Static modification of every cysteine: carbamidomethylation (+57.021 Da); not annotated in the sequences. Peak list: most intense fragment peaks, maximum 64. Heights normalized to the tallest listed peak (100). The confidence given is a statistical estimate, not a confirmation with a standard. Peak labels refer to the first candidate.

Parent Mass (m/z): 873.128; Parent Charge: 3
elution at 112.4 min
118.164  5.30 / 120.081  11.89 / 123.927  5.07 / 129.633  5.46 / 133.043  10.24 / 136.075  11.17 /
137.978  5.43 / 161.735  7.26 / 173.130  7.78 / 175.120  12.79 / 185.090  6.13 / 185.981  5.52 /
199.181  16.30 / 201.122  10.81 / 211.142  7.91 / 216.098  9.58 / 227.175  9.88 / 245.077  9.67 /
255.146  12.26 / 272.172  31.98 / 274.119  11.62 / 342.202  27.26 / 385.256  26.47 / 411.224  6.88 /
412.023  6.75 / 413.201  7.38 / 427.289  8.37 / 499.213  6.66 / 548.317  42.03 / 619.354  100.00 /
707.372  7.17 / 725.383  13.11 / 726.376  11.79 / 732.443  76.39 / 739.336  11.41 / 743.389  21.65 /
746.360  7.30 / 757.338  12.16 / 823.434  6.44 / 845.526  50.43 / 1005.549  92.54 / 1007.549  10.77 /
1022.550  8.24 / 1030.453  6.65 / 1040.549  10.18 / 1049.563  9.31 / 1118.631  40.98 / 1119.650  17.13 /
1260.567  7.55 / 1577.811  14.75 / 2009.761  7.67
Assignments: Imm-C(cam) 133.043 | Imm-Y 136.075 | internal-LS-28 173.130 | y1 175.120 | internal-PS 185.090 | a2 199.181 | internal-LS 201.122 | internal-LP 211.142 | internal-SQ 216.098 | b2 227.175 | internal-DE 245.077 | y2-17 255.146 | y2 272.172 | internal-LC 274.119 | b3 342.202 | y3 385.256 | internal-PSID 413.201 | y4 548.317 | y5 619.354 | b7-18 725.383 | b7-17 726.376 | y6 732.443 | b7 743.389 | b8-17 823.434 | y7 845.526 | y8 1005.549 | b10-18 1022.550 | b10 1040.549 | y9 1118.631 | y13 1577.811
Rank 1: LLDLSSNPSIDESQLCLIAYLPR - 0.99
Calculated mass: 2616.3469 Da | Share of listed intensity explained: 81% | Backbone bonds with an ion: 13 of 22 | Observed mass: 2616.362 Da | Order not shown by the fragments: L4-N7, P8-I10, D11-Q14

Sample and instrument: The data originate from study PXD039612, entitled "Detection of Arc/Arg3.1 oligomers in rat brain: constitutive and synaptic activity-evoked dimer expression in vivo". This one is from Rattus norvegicus. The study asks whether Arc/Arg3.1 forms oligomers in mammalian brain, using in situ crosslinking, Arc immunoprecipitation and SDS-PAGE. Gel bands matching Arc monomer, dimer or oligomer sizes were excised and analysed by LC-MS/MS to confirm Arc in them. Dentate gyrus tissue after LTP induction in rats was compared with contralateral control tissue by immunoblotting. The digestion used trypsin. The mass spectrometer used was Orbitrap Exploris 480, with HCD as the fragmentation method.